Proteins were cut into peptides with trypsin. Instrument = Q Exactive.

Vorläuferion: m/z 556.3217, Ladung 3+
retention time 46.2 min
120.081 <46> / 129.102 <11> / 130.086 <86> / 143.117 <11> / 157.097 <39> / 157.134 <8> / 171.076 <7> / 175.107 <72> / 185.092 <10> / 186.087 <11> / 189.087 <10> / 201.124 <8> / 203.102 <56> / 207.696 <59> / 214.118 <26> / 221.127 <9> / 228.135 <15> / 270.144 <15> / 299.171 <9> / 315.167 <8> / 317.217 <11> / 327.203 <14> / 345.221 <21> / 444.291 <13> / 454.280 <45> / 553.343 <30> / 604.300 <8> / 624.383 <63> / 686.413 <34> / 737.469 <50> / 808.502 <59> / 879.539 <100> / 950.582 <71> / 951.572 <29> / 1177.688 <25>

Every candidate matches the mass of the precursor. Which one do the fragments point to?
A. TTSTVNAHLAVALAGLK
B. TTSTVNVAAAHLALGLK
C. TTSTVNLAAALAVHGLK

C, TTSTVNLAAALAVHGLK.

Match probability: 0.99
Peak labels: 879.539 -> y9, 130.086 -> y1-17, 175.107 -> a2, 950.582 -> y10, 624.383 -> y6, 808.502 -> y8, 203.102 -> b2, 737.469 -> y7, 454.280 -> y4, 553.343 -> y5, 214.118 -> VN internal, 1177.688 -> y12, 228.135 -> NL internal, 327.203 -> VNL internal, 317.217 -> y3, 129.102 -> y1-18, 189.087 -> TS internal, 185.092 -> b2-18, 315.167 -> TVN internal, 201.124 -> TV internal, 604.300 -> b6, 171.076 -> TS-18 internal
Looks chimeric with: GQINVNEEVEIVGIR (3+, m/z 556.97): 186.087 -> b2, 299.171 -> b3, 345.221 -> y3, 444.291 -> y4, 686.413 -> y6